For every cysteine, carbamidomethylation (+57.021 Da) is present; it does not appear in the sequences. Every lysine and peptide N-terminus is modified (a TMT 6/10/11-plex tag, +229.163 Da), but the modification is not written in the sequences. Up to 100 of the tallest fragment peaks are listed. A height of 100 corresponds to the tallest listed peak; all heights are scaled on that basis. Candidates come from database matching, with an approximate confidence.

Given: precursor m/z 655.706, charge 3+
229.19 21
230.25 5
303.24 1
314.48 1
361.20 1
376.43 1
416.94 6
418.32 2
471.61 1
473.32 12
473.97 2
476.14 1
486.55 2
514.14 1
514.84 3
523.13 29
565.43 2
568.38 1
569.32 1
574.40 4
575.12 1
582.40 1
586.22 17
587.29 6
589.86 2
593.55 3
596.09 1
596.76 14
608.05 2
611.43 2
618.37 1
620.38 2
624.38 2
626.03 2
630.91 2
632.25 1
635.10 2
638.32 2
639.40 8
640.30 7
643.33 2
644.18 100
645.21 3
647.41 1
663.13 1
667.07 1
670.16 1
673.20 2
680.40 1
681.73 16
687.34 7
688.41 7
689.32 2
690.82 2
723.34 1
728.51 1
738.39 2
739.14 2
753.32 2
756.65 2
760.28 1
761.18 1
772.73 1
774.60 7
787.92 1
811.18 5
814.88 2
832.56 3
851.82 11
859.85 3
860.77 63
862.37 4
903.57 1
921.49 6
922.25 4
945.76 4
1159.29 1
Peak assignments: 586.22 (y5); 687.34 (y6); 921.49 (y8); 832.56 (b6); 945.76 (b7); 523.13 (b8 2+); 596.76 (b9 2+); 630.91 (b10-H2O 2+); 681.73 (b11-H2O 2+); 473.32 (a3); 587.29 (y5 isotope)
Call: IASFIALVFSTPADQR (0.90)
Modified residues: only the fixed ones
Formula: C88[13C]4H146N21[15N]O25
Theoretical neutral mass: 1964.0934 Da
Backbone bonds with an ion: 6 of 15
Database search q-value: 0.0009
Protein's organism: Paratrimastix pyriformis

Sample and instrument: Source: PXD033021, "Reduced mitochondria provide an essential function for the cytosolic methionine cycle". The sample material stems from Paratrimastix pyriformis. Sample details: material: cells; tmt channels: differential centrifugation subcellular fractions (LOPIT). Digestion: trypsin. Run on Orbitrap Fusion, fragmented with CID. Expect fragment mass errors of up to 0.5 m/z.